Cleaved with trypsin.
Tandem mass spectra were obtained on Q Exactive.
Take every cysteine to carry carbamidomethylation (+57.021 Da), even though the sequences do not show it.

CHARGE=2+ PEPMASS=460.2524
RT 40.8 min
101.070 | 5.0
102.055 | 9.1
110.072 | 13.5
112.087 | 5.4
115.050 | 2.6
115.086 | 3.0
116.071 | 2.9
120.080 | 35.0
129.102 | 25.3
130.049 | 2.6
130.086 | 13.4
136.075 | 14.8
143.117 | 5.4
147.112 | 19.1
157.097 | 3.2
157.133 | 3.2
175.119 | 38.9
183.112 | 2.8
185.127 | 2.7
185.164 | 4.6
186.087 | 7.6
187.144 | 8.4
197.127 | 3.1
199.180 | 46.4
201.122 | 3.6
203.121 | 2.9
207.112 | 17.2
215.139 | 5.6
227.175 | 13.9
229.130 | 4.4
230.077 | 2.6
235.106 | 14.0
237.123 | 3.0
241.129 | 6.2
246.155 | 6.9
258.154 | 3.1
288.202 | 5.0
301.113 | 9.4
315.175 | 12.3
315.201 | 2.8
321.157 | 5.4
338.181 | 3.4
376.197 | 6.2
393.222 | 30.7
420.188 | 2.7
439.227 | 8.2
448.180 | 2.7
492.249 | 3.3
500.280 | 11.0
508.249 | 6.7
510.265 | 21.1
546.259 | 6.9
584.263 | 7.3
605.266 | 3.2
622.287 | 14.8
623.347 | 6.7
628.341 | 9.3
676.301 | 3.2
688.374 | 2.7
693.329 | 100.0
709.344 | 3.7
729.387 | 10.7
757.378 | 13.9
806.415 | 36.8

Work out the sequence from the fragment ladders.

The precursor's neutral mass is 918.490 Da, given m/z 460.2524 and charge 2+.

y ladder as read from the C-terminus, with water plus a proton (19.018) as the base:
y1 175.119: +156.101 = R
y2 246.155: +71.036 = A
y3 393.222: +147.067 = F
y4 508.249: +115.027 = D
y5 622.287: +114.038 = N
y6 693.329: +71.042 = A
y7 806.415: +113.086 = L/I
The last y ion falls 113.08 short of MH+, which corresponds to L/I

The peptide ILANDFAR is the match, with a theoretical mass of 918.492 Da. The steps do not tell L from I, so the letters chosen there are not shown by the ladders.

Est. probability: 99%
Ions assigned:
- y1, 175.12
- y2, 246.16
- y3, 393.22
- y4, 508.25
- y5, 622.29
- y6, 693.33
- y7, 806.42
- b2, 227.18
- y2-NH3, 229.13
- y3-NH3, 376.20
- y5-NH3, 605.27
- y6-NH3, 676.30
- a2, 199.18
- int(LA-CO), 157.13
- int(LA), 185.13
- int(AN), 186.09
- int(ND), 230.08
- int(AND), 301.11
- int(ANDF), 448.18
- immonium R-NH3, 112.09
- immonium F, 120.08
Probable co-eluting peptide: TRLEQEIATYR/3 at m/z 460.58, with b2 258.15, y2 338.18, y3 439.23, b4 500.28, y4 510.27, y5 623.35, b5 628.34, b6 757.38